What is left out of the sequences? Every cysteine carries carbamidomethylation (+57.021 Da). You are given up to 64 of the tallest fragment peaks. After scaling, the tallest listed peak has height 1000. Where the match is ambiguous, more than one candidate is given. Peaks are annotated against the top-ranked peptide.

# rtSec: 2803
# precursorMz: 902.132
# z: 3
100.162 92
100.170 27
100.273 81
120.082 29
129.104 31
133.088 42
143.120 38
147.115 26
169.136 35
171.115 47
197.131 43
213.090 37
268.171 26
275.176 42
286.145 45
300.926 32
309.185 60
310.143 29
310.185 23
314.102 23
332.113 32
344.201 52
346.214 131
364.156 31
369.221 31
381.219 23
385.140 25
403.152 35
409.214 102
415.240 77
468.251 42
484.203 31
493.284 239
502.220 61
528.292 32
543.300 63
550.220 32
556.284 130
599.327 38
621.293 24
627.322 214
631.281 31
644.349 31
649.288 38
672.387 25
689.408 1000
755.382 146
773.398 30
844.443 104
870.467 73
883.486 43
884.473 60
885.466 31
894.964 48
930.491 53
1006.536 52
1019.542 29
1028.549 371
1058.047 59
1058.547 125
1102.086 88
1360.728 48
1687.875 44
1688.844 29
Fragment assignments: F immonium = 120.082, y1-H2O = 129.104, a2 = 143.120, y1 = 147.115, b2 = 171.115, int(PVA) = 268.171, b3 = 286.145, y2 = 310.185, int(DSE-H2O) = 314.102, int(DSE) = 332.113, int(FPV) = 344.201, int(SEF) = 364.156, int(PVAT) = 369.221, int(ADSE) = 403.152, int(FPVA) = 415.240, y4 = 468.251, b5 = 502.220, a6 = 621.293, b6-H2O = 631.281, b6 = 649.288, y16^2 = 844.443, y17^2 = 894.964, y18^2 = 930.491, y10 = 1006.536, y20-H2O^2 = 1019.542, y20^2 = 1028.549, y21^2 = 1102.086, y13 = 1360.728, y16 = 1687.875
Top candidate: VADSEFPVATPTEPEKPAALADGTYK (90%)
Modifications: none | Molecular formula: C121H186N28O42 | Monoisotopic mass: 2703.3279 Da | Explained intensity: 33% | Protein match: NEAT domain-containing protein (CNY62_10205, A0A291KHS3) | Species: Brochothrix thermosphacta | Observed mass: 2703.374 Da

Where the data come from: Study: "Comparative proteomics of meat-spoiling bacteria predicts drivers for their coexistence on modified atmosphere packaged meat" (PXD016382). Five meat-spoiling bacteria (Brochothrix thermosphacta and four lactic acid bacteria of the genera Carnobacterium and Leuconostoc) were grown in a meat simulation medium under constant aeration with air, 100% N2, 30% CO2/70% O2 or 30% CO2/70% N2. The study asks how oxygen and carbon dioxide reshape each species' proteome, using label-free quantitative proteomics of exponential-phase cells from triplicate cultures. The sample: material: bacterial cells; medium: meat simulation medium; time: exponential growth phase. Peptides were produced with trypsin as the protease. Fragmentation: HCD; instrument: Q Exactive HF-X.